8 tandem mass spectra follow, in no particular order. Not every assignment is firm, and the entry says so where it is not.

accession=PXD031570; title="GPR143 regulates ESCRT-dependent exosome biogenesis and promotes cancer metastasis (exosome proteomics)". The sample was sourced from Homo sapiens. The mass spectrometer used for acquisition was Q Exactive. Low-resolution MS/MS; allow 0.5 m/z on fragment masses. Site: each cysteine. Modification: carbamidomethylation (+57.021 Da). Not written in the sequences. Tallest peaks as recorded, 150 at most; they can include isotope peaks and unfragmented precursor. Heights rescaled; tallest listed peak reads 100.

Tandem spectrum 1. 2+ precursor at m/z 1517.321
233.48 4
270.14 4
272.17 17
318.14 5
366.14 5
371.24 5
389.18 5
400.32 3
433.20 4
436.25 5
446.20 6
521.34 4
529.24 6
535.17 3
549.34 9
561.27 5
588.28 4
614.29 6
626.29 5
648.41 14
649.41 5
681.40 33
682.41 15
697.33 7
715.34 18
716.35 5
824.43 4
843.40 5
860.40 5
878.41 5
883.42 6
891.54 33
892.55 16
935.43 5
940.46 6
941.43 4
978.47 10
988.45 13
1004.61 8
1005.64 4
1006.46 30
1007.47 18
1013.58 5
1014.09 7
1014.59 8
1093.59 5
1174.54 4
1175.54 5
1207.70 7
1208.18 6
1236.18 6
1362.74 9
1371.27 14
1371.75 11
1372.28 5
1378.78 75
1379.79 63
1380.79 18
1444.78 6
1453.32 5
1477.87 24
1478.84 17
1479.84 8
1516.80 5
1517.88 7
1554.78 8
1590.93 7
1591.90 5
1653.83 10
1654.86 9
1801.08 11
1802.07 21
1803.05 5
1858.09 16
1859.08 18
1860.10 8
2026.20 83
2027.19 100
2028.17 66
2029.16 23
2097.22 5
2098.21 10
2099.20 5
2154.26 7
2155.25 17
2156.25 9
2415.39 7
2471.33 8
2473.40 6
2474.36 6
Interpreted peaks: nothing assigned
Assignment: none found

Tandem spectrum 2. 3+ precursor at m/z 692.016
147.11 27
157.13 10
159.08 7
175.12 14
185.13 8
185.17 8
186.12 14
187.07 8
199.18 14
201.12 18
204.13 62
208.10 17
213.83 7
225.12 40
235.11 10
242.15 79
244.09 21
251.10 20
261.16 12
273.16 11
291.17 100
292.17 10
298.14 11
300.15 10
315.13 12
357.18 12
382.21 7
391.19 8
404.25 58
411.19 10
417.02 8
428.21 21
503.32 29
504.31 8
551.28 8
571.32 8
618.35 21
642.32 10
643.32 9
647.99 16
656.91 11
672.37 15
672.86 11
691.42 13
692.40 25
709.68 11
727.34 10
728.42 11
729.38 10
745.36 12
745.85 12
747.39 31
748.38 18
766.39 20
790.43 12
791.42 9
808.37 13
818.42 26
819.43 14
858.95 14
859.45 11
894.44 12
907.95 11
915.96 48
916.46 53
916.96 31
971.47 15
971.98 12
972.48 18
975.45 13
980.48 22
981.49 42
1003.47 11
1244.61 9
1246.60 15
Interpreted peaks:
mz,ion
147.11,y1 +K
618.35,y5
747.39,y6 +E
551.28,y9 2+ +LIK
672.86,y10 2+ +Y[Phospho]
859.45,y13 2+ +FEP
916.46,y14 2+ +N
980.48,y15 2+ +K
242.15,b2 +LK
972.48,b7
728.42,b11 2+
225.12,b2-NH3
503.32,y4 or b4
748.38,y6 isotope
Assignment: LKNFEPY[Phospho]LIKEDQLDK via the M+1 peak (99%)

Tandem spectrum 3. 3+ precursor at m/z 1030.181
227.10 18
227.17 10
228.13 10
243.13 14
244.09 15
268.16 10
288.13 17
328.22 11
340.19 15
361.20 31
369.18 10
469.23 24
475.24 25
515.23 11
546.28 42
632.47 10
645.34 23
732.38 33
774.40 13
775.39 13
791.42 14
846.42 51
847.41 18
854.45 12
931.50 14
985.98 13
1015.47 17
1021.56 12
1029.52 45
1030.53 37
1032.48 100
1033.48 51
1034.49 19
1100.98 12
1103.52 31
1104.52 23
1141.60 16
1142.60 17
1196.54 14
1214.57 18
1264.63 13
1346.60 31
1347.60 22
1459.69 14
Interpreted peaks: nothing assigned
Assignment: unassigned

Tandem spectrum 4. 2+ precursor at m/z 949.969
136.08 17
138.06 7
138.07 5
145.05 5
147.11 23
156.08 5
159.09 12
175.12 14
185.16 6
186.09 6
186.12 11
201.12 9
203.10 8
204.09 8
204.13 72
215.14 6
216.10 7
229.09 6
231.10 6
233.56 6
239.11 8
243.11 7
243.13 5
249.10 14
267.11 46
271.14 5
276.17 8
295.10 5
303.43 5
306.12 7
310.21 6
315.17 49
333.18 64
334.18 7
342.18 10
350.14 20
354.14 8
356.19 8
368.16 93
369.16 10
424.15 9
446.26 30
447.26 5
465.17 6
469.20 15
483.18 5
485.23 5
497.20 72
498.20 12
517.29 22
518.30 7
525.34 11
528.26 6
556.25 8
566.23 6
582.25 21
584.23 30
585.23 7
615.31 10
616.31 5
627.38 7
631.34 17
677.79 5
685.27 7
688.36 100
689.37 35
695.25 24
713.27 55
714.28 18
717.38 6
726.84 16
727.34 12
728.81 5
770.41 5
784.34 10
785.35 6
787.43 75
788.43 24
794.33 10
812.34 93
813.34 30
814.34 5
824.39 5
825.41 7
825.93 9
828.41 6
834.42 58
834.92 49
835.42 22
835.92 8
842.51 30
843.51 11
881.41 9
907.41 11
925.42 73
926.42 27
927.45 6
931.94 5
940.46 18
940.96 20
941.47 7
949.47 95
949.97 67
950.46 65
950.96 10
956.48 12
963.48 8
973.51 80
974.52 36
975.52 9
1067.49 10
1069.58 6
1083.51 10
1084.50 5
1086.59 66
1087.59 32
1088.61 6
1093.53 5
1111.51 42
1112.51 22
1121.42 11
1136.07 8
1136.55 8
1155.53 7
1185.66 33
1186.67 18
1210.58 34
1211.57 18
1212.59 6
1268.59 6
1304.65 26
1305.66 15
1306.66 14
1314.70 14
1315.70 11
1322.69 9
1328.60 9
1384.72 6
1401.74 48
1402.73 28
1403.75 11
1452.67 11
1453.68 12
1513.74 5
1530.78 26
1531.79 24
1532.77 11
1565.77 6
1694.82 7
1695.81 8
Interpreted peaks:
mz,ion
147.11,y1 +K
310.21,y2 +Y
713.27,y5 +QKF
973.51,y7 +FL
1087.59,y8 +N
1402.73,y11 +ITT
1531.79,y12 +E
267.11,b2 +VS[Phospho]
368.16,b3 +T
497.20,b4 +E
812.34,b7 +ITT
1314.70,b11
956.48,y7-NH3
1069.58,y8-H2O
1384.72,y11-H2O
1513.74,y12-H2O
249.10,b2-H2O
350.14,b3-H2O
794.33,b7-H2O
828.41,b8-H3PO4
1088.61,b10-H3PO4
239.11,a2
469.20,a4
582.25,a5
784.34,a7
940.96,precursor-H2O 2+
136.08,immonium Y
369.16,b3 isotope
498.20,b4 isotope
813.34,b7 isotope
974.52,y7 isotope
1315.70,b11 isotope
1403.75,y11 isotope
1532.77,y12 isotope
Assignment: VS[Phospho]TEITTNFLQKFYK (85%); else VST[Phospho]EITTNFLQKFYK (10%)
The site of the modification is ambiguous.

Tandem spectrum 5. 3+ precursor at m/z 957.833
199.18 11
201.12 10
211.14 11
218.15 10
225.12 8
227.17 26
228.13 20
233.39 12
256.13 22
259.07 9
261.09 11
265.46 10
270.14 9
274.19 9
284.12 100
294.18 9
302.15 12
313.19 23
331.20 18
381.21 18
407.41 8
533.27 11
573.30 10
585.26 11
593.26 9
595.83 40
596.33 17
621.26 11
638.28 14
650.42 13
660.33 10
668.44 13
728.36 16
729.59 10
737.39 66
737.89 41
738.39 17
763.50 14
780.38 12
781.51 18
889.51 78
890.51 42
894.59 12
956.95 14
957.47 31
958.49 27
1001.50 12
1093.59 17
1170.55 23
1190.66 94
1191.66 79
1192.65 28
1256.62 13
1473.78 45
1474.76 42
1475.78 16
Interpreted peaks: nothing assigned
Assignment: no confident match

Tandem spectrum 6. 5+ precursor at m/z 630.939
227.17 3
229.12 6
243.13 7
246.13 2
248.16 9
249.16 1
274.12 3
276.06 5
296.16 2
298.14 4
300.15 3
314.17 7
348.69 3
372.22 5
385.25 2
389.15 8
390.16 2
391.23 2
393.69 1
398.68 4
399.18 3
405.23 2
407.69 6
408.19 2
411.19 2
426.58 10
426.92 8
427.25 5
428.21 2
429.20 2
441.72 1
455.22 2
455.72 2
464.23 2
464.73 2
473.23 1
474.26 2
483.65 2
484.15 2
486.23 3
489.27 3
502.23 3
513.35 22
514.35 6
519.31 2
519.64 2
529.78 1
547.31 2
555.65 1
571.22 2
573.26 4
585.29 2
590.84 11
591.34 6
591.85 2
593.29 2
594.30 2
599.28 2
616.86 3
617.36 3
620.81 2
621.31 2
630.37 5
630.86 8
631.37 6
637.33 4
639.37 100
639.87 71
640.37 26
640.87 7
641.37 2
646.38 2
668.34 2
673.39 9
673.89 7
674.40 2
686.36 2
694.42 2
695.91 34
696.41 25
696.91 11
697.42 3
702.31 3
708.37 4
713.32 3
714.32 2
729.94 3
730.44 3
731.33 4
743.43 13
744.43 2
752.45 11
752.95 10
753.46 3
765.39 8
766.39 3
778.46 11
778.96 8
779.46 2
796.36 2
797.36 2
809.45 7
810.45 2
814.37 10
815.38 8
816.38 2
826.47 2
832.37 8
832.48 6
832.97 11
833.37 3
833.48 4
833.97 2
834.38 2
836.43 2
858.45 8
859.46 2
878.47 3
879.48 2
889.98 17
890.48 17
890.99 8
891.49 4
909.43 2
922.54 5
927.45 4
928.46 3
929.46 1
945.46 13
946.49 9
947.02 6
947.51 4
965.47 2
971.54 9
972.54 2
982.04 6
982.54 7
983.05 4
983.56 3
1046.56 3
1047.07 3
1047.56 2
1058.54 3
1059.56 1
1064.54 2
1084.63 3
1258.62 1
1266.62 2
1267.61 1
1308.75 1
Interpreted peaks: nothing assigned
Assignment: not identified

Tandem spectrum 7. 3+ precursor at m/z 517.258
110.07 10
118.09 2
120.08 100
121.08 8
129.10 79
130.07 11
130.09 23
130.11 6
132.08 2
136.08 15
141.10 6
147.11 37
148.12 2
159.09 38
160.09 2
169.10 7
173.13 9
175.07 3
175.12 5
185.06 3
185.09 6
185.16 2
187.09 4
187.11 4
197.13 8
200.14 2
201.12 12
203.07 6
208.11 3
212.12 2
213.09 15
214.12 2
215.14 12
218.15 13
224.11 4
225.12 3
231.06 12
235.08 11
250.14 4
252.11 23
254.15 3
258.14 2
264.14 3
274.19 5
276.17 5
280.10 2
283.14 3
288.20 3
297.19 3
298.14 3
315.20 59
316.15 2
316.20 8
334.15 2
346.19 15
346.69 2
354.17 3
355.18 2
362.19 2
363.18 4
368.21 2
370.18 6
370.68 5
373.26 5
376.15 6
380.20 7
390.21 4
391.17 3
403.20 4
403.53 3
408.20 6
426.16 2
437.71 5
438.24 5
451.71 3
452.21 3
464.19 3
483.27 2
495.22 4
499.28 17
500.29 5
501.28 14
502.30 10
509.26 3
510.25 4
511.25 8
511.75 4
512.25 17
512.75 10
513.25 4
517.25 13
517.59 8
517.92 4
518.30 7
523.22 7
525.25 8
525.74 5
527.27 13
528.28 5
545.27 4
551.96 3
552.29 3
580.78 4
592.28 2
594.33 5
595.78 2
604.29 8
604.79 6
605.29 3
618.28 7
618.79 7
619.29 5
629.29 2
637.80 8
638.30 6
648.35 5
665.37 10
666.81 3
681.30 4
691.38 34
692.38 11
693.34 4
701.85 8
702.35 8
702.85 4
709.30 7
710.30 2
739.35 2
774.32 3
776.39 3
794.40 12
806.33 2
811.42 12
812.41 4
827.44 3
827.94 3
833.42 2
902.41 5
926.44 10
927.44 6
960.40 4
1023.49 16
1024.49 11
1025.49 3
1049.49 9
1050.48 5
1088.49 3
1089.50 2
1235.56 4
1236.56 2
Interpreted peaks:
mz,ion
147.11,y1 +K
276.17,y2 +E
499.28,y8 2+
1235.56,y10 +AS[Phospho]
552.29,b5
926.44,b8 +RFA
1023.49,b9 +P
512.25,b9 2+
637.80,b11 2+ +HL
129.10,y1-H2O
215.14,a2
110.07,immonium H
120.08,immonium F
927.44,b8 isotope
1024.49,b9 isotope
1236.56,y10 isotope
Assignment: [Acetyl]-SIAAS[Phospho]RFAPHLEK via the M+1 peak (70%); else another sequence or form (30%)

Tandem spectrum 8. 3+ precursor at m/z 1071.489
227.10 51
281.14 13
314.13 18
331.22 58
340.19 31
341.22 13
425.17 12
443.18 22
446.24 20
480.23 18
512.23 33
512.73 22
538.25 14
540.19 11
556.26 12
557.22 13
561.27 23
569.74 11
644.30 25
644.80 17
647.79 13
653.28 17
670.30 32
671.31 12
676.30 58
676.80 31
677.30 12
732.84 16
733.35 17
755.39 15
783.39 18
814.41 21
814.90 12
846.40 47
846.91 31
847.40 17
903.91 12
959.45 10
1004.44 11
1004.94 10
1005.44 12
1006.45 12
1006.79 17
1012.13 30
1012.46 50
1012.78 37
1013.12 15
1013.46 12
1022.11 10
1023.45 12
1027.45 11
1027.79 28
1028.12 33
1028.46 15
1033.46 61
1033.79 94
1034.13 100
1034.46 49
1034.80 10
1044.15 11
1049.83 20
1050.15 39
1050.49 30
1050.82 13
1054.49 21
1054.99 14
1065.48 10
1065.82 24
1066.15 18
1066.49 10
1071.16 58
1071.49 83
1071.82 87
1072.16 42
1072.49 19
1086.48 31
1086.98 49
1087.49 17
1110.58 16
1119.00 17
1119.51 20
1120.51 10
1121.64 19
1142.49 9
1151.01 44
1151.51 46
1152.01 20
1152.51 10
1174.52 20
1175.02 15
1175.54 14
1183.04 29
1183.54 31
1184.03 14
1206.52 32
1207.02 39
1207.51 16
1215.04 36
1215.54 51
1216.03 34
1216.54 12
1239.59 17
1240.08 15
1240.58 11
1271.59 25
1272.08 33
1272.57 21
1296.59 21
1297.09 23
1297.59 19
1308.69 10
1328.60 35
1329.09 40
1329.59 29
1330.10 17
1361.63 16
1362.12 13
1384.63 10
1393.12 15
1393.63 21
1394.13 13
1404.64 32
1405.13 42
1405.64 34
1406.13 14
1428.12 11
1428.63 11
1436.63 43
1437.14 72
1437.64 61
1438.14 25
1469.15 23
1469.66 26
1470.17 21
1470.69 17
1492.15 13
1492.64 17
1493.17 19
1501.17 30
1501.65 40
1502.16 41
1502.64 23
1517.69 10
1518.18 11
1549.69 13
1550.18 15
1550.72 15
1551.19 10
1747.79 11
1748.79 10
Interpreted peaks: nothing assigned
Assignment: no peptide assigned